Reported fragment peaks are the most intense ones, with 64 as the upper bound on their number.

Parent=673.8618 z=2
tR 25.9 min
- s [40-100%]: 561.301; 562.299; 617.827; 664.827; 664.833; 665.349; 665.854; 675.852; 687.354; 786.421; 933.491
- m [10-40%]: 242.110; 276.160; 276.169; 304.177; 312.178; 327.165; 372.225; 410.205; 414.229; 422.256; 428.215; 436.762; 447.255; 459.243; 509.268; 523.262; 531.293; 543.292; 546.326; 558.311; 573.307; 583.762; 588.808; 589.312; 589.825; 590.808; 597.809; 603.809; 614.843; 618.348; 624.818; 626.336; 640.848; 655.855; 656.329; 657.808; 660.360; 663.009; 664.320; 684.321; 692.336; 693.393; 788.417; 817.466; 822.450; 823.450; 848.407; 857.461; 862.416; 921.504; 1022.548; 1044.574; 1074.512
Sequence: VADKFVEVFHR (99%)
Calculated mass: 1345.7143 Da
Precursor error: -3.9 ppm
Intensity explained: 35%
Backbone bonds with an ion: 8 of 10
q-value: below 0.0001
Protein match: ADP-ribosylation/Crystallin J1 (NU08_1737, A0A444W0P6)
Position in protein: 70-80
Order taken from the database: V1-A2, H10-R11
Explained peaks: y2 = 312.178, b4 = 414.229, y3 = 459.243, b9-H2O²⁺ = 509.268, y8²⁺ = 531.293, b5-H2O = 543.292, y4 = 558.311, b5 = 561.301, y9²⁺ = 588.808, y9²⁺+i = 589.312, b6 = 660.360, precursor-NH3²⁺ = 665.349, precursor-NH3²⁺+i = 665.854, y5 = 687.354, y6 = 786.421, y7 = 933.491

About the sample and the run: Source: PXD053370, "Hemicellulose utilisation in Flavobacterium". Organism: Flavobacterium sp. F52. Recorded for this sample: material: whole cells; medium: minimal A medium with glucose. Digestion of the proteins employed trypsin. The mass spectrometer was Orbitrap Fusion.